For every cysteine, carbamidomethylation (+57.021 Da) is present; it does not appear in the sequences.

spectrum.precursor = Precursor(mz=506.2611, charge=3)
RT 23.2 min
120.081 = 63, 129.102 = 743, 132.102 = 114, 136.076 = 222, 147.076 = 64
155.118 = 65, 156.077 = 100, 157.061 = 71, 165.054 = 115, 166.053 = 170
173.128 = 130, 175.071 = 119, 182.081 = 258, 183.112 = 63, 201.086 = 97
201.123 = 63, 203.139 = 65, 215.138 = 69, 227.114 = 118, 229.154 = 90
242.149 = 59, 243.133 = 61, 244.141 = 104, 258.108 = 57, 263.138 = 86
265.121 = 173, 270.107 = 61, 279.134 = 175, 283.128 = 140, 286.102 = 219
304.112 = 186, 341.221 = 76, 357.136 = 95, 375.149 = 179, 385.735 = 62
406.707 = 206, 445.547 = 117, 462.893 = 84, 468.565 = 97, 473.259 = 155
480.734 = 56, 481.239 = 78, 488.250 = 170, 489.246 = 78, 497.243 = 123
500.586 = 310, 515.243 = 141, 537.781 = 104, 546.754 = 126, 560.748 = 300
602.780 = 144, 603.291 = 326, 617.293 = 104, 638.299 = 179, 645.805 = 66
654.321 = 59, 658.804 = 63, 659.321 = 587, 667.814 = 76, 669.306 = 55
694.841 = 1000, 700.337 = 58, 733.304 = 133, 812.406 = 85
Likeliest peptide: KAGADEERAETARL (90%)
Elemental formula: C61H105N21O24
Precursor error: -1.8 ppm
Matched intensity: 24%
Cleavages seen: 5 of 13
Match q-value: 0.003
Organism: Homo sapiens
Order not shown by the fragments: G3-D5, E7-R13
Interpreted peaks: y1 (132.102), y8^2 (473.259), y9^2 (537.781), y12^2 (659.321), y13^2 (694.841), b2-NH3 (183.112), parent-NH3^3 (500.586)

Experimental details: The sample is from Homo sapiens. Recorded for this sample: strain: HEK 293T; extract: chymotrypsin digest. The protease here was chymotrypsin. Instrument: Q Exactive, HCD.